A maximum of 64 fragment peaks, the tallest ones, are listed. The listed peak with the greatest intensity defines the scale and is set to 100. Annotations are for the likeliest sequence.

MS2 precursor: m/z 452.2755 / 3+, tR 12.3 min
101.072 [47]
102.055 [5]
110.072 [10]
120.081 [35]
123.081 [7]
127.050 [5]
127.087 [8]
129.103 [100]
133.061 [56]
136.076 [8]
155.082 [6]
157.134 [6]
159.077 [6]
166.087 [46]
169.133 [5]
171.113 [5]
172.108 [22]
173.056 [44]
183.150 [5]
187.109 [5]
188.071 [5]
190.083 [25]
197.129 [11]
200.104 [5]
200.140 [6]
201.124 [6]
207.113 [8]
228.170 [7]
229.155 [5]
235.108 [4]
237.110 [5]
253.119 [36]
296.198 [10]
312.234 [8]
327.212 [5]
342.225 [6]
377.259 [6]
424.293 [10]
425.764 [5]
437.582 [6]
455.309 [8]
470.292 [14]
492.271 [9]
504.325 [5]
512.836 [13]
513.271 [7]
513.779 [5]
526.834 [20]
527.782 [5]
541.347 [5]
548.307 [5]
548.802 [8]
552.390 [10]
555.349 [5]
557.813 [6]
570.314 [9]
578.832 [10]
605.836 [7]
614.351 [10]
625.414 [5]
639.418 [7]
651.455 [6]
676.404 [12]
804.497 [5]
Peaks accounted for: [(133.061, "y1"), (190.083, "y2"), (327.212, "b3"), (455.309, "b4"), (625.414, "b6"), (377.259, "b7^2"), (470.292, "b9^2"), (526.834, "b10^2"), (173.056, "y2-NH3"), (425.764, "b8-H2O^2")]
Candidate peptides:
- RVAKVAKDAILGN (90%)
Modified residues: none; Chemical formula: C59H107N19O17; Calculated mass: 1353.8092 Da; Precursor error: -3.4 ppm; Intensity explained: 23%; Cleavages seen: 8 of 12; From protein: Viral histone-like protein (hupB, A0A0K2GIF8); Location: 82-94; Species: Nitrospira moscoviensis; Measured neutral mass: 1353.805 Da; Order not shown by the fragments: R1-A3, V5-A6, D8-A9

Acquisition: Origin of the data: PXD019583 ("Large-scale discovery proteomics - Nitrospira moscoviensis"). The sample originates from Nitrospira moscoviensis. Sample conditions: strain: M-1; genome: NZ_CP011801.1; material: cells; medium: NOB mineral salts medium with nitrite; setting: membrane bioreactor, steady state; extract: membrane protein fraction (DDM solubilised). The enzyme used for digestion was chymotrypsin. The mass spectrometer was Q Exactive.